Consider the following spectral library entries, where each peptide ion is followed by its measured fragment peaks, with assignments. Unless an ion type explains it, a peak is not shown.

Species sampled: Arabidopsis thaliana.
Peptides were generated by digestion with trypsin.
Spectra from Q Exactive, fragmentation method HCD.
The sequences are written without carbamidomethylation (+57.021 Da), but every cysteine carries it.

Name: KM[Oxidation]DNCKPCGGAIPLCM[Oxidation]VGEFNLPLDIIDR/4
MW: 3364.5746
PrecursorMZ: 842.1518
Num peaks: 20
120.081 24 imm F
133.043 10 imm C(cam)
175.119 23 y1
290.146 10 y2
403.228 15 y3
421.242 26 y7++
516.316 23 y4
556.252 12 internal PCGGAI
618.254 10 b11++
631.343 17 y5
674.794 100 b12++
779.859 53 b14++
859.872 15 b15++
933.397 19 b16++
954.563 22 y8
982.922 10 b17++
1068.608 39 y9
1215.672 24 y10
1348.571 12 b12
1401.730 28 y12
Confidence: secure, 99%

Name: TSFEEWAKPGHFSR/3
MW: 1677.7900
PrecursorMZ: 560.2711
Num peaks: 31
120.081 55 imm F
159.091 11 imm W
161.092 35 a2
175.119 10 y1
189.087 20 b2
200.139 9 internal AK
249.122 11 internal FE-CO
259.091 6 internal EE
262.151 5 y2
273.641 4 y4++
277.118 14 internal FE
318.144 10 b3-H2O
350.681 9 y6++
406.161 9 internal FEE
409.218 7 y3
414.727 8 y7++
450.243 5 y8++
543.285 18 y9++
546.275 4 y4
598.798 9 y10-H2O++
603.295 5 y5
607.805 16 y10++
663.310 6 y11-H2O++
663.822 5 y11-NH3++
672.329 14 y11++
700.351 100 y6
745.858 23 y12++
789.371 7 y13++
828.446 14 y7
899.486 16 y8
1085.554 6 y9
Confidence: secure, 99%